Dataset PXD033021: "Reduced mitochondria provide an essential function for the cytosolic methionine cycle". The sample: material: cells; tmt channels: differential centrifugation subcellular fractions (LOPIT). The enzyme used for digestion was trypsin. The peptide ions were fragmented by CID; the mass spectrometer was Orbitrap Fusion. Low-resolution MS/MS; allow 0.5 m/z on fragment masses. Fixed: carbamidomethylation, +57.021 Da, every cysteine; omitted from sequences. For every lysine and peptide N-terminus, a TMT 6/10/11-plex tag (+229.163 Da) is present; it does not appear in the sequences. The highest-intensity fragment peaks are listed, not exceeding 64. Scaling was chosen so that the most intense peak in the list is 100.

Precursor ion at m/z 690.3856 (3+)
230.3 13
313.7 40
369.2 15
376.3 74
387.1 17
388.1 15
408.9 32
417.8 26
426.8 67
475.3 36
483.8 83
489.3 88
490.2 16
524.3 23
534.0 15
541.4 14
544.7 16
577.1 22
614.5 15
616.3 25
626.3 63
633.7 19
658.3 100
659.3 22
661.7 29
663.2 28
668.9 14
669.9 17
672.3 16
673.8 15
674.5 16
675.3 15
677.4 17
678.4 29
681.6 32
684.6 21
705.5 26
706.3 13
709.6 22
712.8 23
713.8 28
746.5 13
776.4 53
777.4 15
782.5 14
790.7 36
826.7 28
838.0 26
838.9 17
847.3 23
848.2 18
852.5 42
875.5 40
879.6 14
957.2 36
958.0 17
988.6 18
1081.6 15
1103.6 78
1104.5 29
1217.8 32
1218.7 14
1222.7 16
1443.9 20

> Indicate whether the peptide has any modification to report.
No, nothing to report.

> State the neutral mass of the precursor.
The expression (m/z − 1.00728) × 3 evaluates to 2068.135 Da.

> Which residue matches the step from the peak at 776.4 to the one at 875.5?
The gap amounts to 99.1; the matching residue is valine (V) at residue mass 99.1.

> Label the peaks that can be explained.
y1 = 376.3, y2 = 489.3, y3 = 626.3, y3(2+) = 313.7, y5 = 852.5, y5(2+) = 426.8, y6(2+) = 483.8, y7 = 1081.6, b4 = 705.5, b5 = 776.4, b6 = 875.5, b7 = 988.6, b8 = 1103.6, b10(2+) = 658.3, b11 = 1443.9, b12(2+) = 790.7, b13(2+) = 847.3, a4 = 677.4, y7(2+) or y12(3+) = 541.4, p-H2O(3+) = 684.6, y2+i = 490.2, b4+i = 706.3, b5+i = 777.4, b8+i = 1104.5

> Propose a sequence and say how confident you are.
* AFEQAVLDNPEHLK [firm, 99%]